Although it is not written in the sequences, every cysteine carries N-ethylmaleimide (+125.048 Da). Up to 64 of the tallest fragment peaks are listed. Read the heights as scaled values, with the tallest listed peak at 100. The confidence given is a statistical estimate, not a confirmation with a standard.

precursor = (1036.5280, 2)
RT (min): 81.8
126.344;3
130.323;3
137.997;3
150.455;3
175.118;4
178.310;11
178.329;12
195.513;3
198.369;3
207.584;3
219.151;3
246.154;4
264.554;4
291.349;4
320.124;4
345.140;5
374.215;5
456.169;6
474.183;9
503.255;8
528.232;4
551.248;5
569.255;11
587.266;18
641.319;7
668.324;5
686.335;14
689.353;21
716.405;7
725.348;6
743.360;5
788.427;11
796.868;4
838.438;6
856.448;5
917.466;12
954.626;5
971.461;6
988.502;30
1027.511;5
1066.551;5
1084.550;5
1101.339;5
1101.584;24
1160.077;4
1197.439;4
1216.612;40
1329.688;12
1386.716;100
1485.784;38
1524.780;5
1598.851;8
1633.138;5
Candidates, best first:
- AGTDELVGLDIAEVSVEQAR | firm, 99%
PTMs: none
Share of listed intensity explained: 79%
Bonds covered: 15 of 19
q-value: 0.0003
Neutral mass: 2071.041 Da
Order not shown by the fragments: A1-D4, S15-V16
Explained peaks:
175.118	y1
246.154	y2
345.140	b4
374.215	y3
456.169	b5-H2O
474.183	b5
503.255	y4
569.255	b6-H2O
587.266	b6
668.324	b7-H2O
686.335	b7
689.353	y6
725.348	b8-H2O
743.360	b8
788.427	y7
838.438	b9-H2O
856.448	b9
917.466	y8
971.461	b10
988.502	y9
1027.511	parent-H2O^2
1066.551	b11-H2O
1084.550	b11
1101.584	y10
1216.612	y11
1329.688	y12
1386.716	y13
1485.784	y14
1598.851	y15

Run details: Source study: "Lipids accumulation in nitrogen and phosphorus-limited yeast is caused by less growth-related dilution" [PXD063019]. The study covers Yarrowia lipolytica and Rhodotorula toruloides. Experimental condition: strain: IFO0880; material: cells; method: label-free data-dependent acquisition, Orbitrap Fusion Lumos. For digestion, trypsin was used. Note that fragmentation was by HCD.